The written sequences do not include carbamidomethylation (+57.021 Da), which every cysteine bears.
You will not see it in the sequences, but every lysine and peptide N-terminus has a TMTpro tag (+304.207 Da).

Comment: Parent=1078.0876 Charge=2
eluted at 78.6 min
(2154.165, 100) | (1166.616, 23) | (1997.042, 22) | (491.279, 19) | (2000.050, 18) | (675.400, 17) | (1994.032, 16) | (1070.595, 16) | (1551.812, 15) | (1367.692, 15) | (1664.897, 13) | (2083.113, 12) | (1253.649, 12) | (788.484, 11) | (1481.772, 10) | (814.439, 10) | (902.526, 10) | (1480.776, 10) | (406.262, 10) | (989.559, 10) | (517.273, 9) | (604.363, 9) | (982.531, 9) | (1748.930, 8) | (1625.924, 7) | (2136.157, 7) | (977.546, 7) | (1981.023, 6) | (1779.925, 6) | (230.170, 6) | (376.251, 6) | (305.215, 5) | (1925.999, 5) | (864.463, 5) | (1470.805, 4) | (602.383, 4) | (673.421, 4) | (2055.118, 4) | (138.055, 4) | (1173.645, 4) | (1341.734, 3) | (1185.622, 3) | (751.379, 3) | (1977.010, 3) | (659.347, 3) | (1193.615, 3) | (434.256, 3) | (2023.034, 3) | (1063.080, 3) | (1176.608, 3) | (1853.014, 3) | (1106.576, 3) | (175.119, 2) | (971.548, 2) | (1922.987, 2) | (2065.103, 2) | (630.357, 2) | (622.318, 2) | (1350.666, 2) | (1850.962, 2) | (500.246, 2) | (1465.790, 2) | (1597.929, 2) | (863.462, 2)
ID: ADIALNSPSPAPSLPSASR
Reliability: 99%
Close rivals: nothing close
Theoretical neutral mass: 2154.1605 Da; Matched intensity: 43%; Bond coverage: 12 of 18; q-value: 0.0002; Organism: Rattus norvegicus; Neutral mass: 2154.161 Da; Order not fixed by the main ion series: P8-S9, P10-A11, P12-S13, P15-S18
What each peak is:
(2154.165, 100) = ? | (1166.616, 23) = y12 | (1997.042, 22) = ? | (491.279, 19) = b2 | (2000.050, 18) = ? | (675.400, 17) = b4 | (1994.032, 16) = ? | (1070.595, 16) = ? | (1551.812, 15) = y16 | (1367.692, 15) = y14 | (1664.897, 13) = y17 | (2083.113, 12) = ? | (1253.649, 12) = y13 | (788.484, 11) = b5 | (1481.772, 10) = y15 isotope | (814.439, 10) = y8 | (902.526, 10) = b6 | (1480.776, 10) = y15 | (406.262, 10) = ? | (989.559, 10) = b7 | (517.273, 9) = y5 | (604.363, 9) = b3 | (982.531, 9) = y10 | (1748.930, 8) = ? | (1625.924, 7) = ? | (2136.157, 7) = ? | (977.546, 7) = ? | (1981.023, 6) = ? | (1779.925, 6) = y18 | (230.170, 6) = ? | (376.251, 6) = b1 | (305.215, 5) = tag ion | (1925.999, 5) = ? | (864.463, 5) = ? | (1470.805, 4) = ? | (602.383, 4) = ? | (673.421, 4) = ? | (2055.118, 4) = ? | (138.055, 4) = ? | (1173.645, 4) = b9 | (1341.734, 3) = b11 | (1185.622, 3) = ? | (751.379, 3) = ? | (1977.010, 3) = ? | (659.347, 3) = ? | (1193.615, 3) = ? | (434.256, 3) = ? | (2023.034, 3) = ? | (1063.080, 3) = ? | (1176.608, 3) = ? | (1853.014, 3) = ? | (1106.576, 3) = ? | (175.119, 2) = y1 | (971.548, 2) = b7-H2O | (1922.987, 2) = ? | (2065.103, 2) = ? | (630.357, 2) = y6 | (622.318, 2) = ? | (1350.666, 2) = y14-NH3 | (1850.962, 2) = ? | (500.246, 2) = y5-NH3 | (1465.790, 2) = ? | (1597.929, 2) = ? | (863.462, 2) = ?

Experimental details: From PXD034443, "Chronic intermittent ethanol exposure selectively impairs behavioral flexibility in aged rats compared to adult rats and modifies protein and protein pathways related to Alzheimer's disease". Sample origin: Rattus norvegicus. Sample conditions: material: hippocampus; time: young adult (8 weeks old at start); tmt mix: ethanol gavage and water gavage rats; fraction: 1. The peptides result from digestion with trypsin. Data were collected on Q Exactive HF.